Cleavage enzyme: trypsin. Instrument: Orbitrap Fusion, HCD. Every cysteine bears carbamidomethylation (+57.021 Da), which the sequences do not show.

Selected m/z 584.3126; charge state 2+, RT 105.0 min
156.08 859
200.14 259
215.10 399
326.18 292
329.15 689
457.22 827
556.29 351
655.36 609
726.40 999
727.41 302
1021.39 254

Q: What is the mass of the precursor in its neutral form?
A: Result 1166.611 Da; calc: (m/z − 1.00728) × 2.

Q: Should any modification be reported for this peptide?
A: No, nothing to report.

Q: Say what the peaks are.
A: 156.08 y1 | 215.10 b2 | 326.18 y3 | 329.15 b3 | 457.22 y4 | 556.29 y5 | 655.36 y6 | 726.40 y7

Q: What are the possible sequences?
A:
1. VDNLAVVMGLH (99%)

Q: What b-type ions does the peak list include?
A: b2 and b3.

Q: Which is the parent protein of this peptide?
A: Sestrin-2 (SESN2, P58004), residues 76 to 86.